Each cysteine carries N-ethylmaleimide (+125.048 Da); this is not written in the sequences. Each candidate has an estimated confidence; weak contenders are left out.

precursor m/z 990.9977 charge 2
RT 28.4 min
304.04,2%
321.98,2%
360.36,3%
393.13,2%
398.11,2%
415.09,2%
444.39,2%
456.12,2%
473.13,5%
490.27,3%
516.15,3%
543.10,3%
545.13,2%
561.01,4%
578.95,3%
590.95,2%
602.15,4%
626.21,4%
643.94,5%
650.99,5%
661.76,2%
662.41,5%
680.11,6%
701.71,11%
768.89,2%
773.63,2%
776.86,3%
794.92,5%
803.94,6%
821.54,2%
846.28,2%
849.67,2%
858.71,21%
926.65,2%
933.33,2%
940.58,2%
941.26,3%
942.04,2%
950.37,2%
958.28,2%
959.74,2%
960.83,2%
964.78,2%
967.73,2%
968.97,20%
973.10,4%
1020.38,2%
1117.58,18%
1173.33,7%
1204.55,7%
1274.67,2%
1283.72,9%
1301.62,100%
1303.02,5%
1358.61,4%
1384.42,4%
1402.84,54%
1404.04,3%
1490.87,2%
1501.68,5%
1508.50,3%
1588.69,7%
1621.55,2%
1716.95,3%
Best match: TYGASVTPSPSETTEIGRK [secure]
Modifications: none | Mass error: +0.4 ppm | Explained intensity: 67% | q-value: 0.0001 | Measured neutral mass: 1979.981 Da | Order not fixed by the main ion series: P10-T14, G17-K19
Assignments: 304.04 -> b3-H2O, 321.98 -> b3, 393.13 -> b4, 456.12 -> y4-NH3, 473.13 -> y4, 602.15 -> y5, 662.41 -> b7-H2O, 680.11 -> b7, 701.71 -> y13²⁺, 794.92 -> y15²⁺, 846.28 -> b9-H2O, 858.71 -> y17²⁺, 940.58 -> y18²⁺, 1117.58 -> y10, 1204.55 -> y11, 1283.72 -> y12-H2O, 1301.62 -> y12, 1402.84 -> y13, 1404.04 -> y13+i, 1501.68 -> y14, 1508.50 -> b15, 1588.69 -> y15, 1621.55 -> b16, 1716.95 -> y17

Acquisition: Proteins were digested with trypsin. Measured on Orbitrap Fusion Lumos (CID). Expect fragment mass errors of up to 0.5 m/z.